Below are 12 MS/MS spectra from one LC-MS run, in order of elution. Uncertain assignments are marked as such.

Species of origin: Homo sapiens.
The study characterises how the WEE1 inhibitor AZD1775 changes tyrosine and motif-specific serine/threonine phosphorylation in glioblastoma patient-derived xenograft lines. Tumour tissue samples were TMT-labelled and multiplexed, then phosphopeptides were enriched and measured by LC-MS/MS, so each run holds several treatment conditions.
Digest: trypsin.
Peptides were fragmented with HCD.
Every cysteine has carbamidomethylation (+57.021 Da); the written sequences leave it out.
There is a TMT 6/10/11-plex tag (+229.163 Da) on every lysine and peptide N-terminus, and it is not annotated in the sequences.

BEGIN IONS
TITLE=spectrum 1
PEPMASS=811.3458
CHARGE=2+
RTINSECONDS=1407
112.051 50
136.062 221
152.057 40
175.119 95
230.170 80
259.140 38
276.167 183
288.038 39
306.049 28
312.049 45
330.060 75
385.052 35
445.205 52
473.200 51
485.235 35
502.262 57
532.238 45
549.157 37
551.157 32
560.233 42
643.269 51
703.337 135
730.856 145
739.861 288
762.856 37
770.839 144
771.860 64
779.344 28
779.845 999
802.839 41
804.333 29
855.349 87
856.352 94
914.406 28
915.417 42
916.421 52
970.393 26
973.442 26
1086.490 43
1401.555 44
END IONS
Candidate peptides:
1. Y[Phospho]SM[Oxidation]PDNSPETR [secure]
PTMs: phosphorylation on Y1 and oxidation on M3
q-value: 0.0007
Peak identities:
ion	m/z
y1	175.12
intact tag	230.17
y2-NH3	259.14
y2	276.17
a1	445.21
b1	473.20
y4-NH3	485.24
y4	502.26
a2	532.24
b2	560.23
b3-CH4SO	643.27
y6	703.34
parent-CH4SO 2+	779.34
b5-CH4SO	855.35
b5-CH4SO M+1	856.35
y8	915.42

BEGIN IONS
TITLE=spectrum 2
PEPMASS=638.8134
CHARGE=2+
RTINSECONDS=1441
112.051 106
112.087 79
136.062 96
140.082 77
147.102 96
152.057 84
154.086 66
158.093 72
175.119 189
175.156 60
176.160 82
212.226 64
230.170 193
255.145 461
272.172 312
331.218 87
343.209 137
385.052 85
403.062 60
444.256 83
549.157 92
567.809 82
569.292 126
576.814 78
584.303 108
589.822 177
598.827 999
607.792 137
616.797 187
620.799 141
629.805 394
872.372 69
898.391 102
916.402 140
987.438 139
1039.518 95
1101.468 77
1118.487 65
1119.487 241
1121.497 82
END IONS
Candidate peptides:
1. TY[Phospho]GTTTAPR [secure]
PTMs: phosphorylation on Y2
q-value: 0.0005
Peak identities:
ion	m/z
imm. R-NH3	112.09
y1-NH3	158.09
y1	175.12
intact tag	230.17
y2-NH3	255.15
y2	272.17
b1	331.22
y3	343.21
y4	444.26
parent-H3PO4 2+	589.82
parent-H2O 2+	629.81
b6-H2O	916.40
b7-H2O	987.44

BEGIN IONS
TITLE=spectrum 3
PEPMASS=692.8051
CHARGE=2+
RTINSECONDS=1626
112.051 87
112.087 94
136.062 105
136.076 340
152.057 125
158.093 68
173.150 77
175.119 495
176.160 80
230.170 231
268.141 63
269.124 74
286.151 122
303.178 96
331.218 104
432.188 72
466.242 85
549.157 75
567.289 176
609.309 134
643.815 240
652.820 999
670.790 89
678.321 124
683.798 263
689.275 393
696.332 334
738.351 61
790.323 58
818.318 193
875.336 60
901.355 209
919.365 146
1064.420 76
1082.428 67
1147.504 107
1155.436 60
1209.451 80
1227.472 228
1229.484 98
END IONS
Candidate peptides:
1. TY[Phospho]DETYQR [secure]
PTMs: phosphorylation on Y2
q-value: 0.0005
Peak identities:
ion	m/z
imm. R-NH3	112.09
imm. Y	136.08
y1-NH3	158.09
y1	175.12
intact tag	230.17
y2-NH3	286.15
y2	303.18
b1	331.22
y3	466.24
y4	567.29
parent-H3PO4 2+	643.82
y5-H2O	678.32
parent-H2O 2+	683.80
b3	689.28
y5	696.33
a4	790.32
b4	818.32
b5-H2O	901.36
b5	919.37
b6-H2O	1064.42
b6	1082.43

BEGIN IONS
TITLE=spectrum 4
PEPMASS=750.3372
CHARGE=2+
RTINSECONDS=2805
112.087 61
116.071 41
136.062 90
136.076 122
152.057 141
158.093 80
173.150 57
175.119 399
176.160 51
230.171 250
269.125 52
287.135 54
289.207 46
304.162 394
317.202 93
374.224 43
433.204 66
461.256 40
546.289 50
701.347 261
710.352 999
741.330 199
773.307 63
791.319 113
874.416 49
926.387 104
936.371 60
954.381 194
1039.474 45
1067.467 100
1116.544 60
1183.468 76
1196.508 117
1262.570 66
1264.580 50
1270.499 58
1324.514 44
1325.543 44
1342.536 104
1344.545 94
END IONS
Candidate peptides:
1. SGSY[Phospho]SYLEER [secure]
PTMs: phosphorylation on Y4
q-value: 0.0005
Peak identities:
ion	m/z
imm. R-NH3	112.09
imm. Y	136.08
y1-NH3	158.09
y1	175.12
intact tag	230.17
y2-NH3	287.14
a1	289.21
y2	304.16
b1	317.20
b2	374.22
y3	433.20
b3	461.26
y4	546.29
parent-H3PO4 2+	701.35
parent-H2O 2+	741.33
b5-H2O	773.31
b5	791.32
a6	926.39
b6-H2O	936.37
b6	954.38
a7	1039.47
b7	1067.47
y9	1183.47
b8	1196.51
b9	1325.54

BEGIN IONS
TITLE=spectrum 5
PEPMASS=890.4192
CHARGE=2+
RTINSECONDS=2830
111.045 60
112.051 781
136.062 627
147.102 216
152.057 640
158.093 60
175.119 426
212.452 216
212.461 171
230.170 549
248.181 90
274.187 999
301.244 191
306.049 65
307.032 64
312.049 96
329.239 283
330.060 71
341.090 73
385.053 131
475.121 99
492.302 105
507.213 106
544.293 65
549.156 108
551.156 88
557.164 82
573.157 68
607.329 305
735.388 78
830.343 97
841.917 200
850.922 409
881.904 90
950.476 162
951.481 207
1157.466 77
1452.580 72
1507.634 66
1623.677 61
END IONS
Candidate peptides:
1. VYDQTNPY[Phospho]TDVR [probable]
2. VYDQTNPYT[Phospho]DVR [outside chance]
PTMs: phosphorylation on Y8
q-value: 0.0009
Peak identities (best match):
ion	m/z
y1-NH3	158.09
y1	175.12
intact tag	230.17
y2	274.19
a1	301.24
b1	329.24
b2	492.30
int PY[Phospho]TD	557.16
b3	607.33
b4	735.39
y6	830.34
parent-NH3 2+	881.90
b6	950.48

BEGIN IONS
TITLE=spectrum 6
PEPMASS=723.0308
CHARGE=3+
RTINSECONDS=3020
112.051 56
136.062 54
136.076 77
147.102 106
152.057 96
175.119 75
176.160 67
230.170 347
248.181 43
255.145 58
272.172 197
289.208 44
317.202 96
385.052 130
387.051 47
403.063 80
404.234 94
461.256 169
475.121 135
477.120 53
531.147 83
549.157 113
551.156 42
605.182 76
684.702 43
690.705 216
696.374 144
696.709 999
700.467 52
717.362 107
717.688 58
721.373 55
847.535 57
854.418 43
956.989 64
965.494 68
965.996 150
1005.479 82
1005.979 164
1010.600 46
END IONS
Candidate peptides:
1. SSGPY[Phospho]GGGGQYFAKPR [favoured]
2. SSGPYGGGGQY[Phospho]FAKPR [outside chance]
Peak identities (best match):
ion	m/z
imm. Y	136.08
y1	175.12
intact tag	230.17
y2-NH3	255.15
y2	272.17
a1	289.21
b1	317.20
b2	404.23
b3	461.26
y4	700.47
y5	847.54
y6	1010.60

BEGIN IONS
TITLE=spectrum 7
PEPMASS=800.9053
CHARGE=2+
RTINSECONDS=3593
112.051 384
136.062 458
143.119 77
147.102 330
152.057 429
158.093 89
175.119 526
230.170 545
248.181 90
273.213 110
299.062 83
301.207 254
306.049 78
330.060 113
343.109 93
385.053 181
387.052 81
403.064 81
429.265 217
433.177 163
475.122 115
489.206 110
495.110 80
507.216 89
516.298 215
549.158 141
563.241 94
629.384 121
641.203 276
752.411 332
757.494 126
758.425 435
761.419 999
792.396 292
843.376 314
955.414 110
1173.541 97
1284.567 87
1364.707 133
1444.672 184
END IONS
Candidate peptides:
1. AQSLEPY[Phospho]GTGLR [probable]
2. AQSLEPYGT[Phospho]GLR [outside chance]
PTMs: phosphorylation on Y7
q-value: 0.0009
Peak identities (best match):
ion	m/z
y1-NH3	158.09
y1	175.12
intact tag	230.17
a1	273.21
b1	301.21
b2	429.27
b3	516.30
b4	629.38
b5	758.43
y7	843.38

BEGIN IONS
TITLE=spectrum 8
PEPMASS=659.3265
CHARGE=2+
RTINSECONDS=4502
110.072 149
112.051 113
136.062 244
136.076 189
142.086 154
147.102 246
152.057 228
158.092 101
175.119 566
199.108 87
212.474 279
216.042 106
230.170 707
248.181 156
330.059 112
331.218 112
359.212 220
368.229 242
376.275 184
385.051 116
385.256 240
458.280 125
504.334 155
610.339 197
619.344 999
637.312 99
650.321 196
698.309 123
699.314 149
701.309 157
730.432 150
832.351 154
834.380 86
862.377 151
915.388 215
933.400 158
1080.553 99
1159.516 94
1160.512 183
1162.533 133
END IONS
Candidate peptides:
1. EVY[Phospho]MTPLR [secure]
PTMs: phosphorylation on Y3
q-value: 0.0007
Peak identities:
ion	m/z
imm. Y	136.08
y1-NH3	158.09
y1	175.12
imm. Y(ph)	216.04
intact tag	230.17
a1	331.22
b1	359.21
y3-NH3	368.23
y3	385.26
b2	458.28
parent-H3PO4 2+	610.34
parent-H2O 2+	650.32
b3	701.31
b4	832.35
b5-H2O	915.39
b5	933.40

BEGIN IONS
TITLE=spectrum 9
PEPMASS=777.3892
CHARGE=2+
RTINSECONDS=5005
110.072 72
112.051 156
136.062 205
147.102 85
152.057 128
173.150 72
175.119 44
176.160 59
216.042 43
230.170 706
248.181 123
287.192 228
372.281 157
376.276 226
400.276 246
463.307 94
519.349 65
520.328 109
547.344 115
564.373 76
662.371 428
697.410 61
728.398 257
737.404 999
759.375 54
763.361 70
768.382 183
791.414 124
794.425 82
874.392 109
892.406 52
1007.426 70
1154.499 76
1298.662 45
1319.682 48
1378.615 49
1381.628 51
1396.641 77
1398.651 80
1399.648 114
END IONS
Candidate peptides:
1. GLFDEY[Phospho]GSK [secure]
PTMs: phosphorylation on Y6
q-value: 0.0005
Peak identities:
ion	m/z
imm. Y(ph)	216.04
intact tag	230.17
b1	287.19
a2	372.28
y1	376.28
b2	400.28
y2	463.31
a3	519.35
y3	520.33
b3	547.34
b4	662.37
parent-H3PO4 2+	728.40
y4	763.36
parent-H2O 2+	768.38
b5	791.41
y5-H2O	874.39
y5	892.41
y6	1007.43
y7	1154.50

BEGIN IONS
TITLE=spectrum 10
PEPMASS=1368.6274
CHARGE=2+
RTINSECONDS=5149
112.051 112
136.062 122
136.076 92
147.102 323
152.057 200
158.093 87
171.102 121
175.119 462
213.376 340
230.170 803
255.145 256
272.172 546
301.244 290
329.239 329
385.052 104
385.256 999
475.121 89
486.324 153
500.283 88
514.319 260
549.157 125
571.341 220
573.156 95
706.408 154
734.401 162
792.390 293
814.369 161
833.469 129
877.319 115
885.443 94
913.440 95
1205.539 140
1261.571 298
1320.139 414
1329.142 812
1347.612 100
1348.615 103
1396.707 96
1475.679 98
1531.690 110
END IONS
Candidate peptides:
1. VGQGYVY[Phospho]EAAQPEQDEYDIPR [favoured]
2. VGQGY[Phospho]VYEAAQPEQDEYDIPR [outside chance]
Peak identities (best match):
ion	m/z
imm. Y	136.08
y1-NH3	158.09
y1	175.12
intact tag	230.17
y2-NH3	255.15
y2	272.17
a1	301.24
b1	329.24
y3	385.26
a3	486.32
y4	500.28
b3	514.32
b4	571.34
a5	706.41
b5	734.40
y6	792.39
b6	833.47
b8	1205.54
y10	1261.57
b10	1347.61
b10 M+1	1348.62
b11	1475.68
y13	1531.69

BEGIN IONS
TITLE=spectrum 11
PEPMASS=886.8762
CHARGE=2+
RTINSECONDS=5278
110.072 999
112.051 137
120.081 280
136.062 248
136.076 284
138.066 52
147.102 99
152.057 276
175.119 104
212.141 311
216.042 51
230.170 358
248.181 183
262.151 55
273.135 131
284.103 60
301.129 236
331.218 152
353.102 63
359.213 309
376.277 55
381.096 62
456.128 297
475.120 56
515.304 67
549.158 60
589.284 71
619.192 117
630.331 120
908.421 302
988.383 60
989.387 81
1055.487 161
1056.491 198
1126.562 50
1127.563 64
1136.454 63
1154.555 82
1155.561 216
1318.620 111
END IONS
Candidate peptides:
1. EPSSYDFVYHY[Phospho]G [probable]
PTMs: phosphorylation on Y11
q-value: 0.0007
Peak identities:
ion	m/z
imm. H	110.07
imm. F	120.08
imm. Y	136.08
imm. Y(ph)	216.04
intact tag	230.17
int YH-CO	273.14
int YH	301.13
a1	331.22
int HY[Phospho]-CO	353.10
b1	359.21
int HY[Phospho]	381.10
y3	456.13
a3	515.30
y4	619.19
b4	630.33
b6	908.42
b7	1055.49
b7 M+1	1056.49
a8	1126.56
a8 M+1	1127.56
b8	1154.56

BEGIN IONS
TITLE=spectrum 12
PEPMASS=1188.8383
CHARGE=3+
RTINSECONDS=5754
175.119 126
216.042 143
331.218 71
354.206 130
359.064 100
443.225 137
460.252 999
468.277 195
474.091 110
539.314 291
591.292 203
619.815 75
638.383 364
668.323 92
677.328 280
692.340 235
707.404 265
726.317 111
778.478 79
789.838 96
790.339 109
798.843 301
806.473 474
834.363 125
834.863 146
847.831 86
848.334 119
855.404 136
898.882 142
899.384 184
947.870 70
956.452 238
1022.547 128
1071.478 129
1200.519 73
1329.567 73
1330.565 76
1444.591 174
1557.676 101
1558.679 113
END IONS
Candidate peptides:
1. THAVS[Phospho]VSETDDY[Phospho]AEIIDEEDTYTMPSTR [probable]
2. THAVSVS[Phospho]ETDDY[Phospho]AEIIDEEDTYTMPSTR [outside chance]
PTMs: phosphorylation on S5 and phosphorylation on Y12
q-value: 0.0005
Peak identities (best match):
ion	m/z
y1	175.12
imm. Y(ph)	216.04
b1	331.22
b5-H3PO4 2+	354.21
int DY[Phospho]	359.06
y4-NH3	443.23
y4	460.25
b2	468.28
int DDY[Phospho]	474.09
b3	539.31
y5	591.29
b10-H3PO4 2+	619.82
b4	638.38
b11-H3PO4 2+	677.33
y6	692.34
b5-H3PO4	707.40
b11 2+	726.32
b12-H3PO4 2+	798.84
b6-H3PO4	806.47
b13-H3PO4 2+	834.36
b13-H3PO4 2+ M+1	834.86
b12 2+	847.83
b12 2+ M+1	848.33
y7	855.40
b14-H3PO4 2+	898.88
b14-H3PO4 2+ M+1	899.38
b14 2+	947.87
y8	956.45
b8-H3PO4	1022.55
y9	1071.48
y10	1200.52
y11	1329.57
y11 M+1	1330.57
y12	1444.59
y13	1557.68
y13 M+1	1558.68